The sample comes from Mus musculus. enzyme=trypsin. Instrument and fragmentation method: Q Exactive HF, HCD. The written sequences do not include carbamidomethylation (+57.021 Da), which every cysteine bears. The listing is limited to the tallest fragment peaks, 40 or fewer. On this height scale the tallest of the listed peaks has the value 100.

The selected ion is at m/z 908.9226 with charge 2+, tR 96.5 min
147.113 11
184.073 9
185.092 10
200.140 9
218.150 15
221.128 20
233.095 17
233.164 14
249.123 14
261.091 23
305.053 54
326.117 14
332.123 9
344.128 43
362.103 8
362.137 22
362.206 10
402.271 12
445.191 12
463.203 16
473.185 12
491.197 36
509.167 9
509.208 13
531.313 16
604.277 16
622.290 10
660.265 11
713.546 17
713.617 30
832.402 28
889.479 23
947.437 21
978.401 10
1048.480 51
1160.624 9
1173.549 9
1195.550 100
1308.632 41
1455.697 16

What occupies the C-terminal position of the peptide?
It is lysine (K).

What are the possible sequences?
EMTFIFTDGEDEALAK
Confidence: confident

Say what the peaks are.
147.11 [y1]; 218.15 [y2]; 402.27 [y4]; 531.31 [y5]; 832.40 [y8]; 947.44 [y9]; 1048.48 [y10]; 1195.55 [y11]; 1308.63 [y12]; 1455.70 [y13]; 261.09 [b2]; 362.14 [b3]; 509.21 [b4]; 622.29 [b5]; 200.14 [y2-H2O]; 344.13 [b3-H2O]; 491.20 [b4-H2O]; 604.28 [b5-H2O]; 233.10 [a2]; 221.13 [int(TF-CO)]; 249.12 [int(TF)]; 362.21 [int(TFI)]

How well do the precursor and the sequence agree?
The mass error is +3.8 ppm, as the calculated m/z is 908.9191.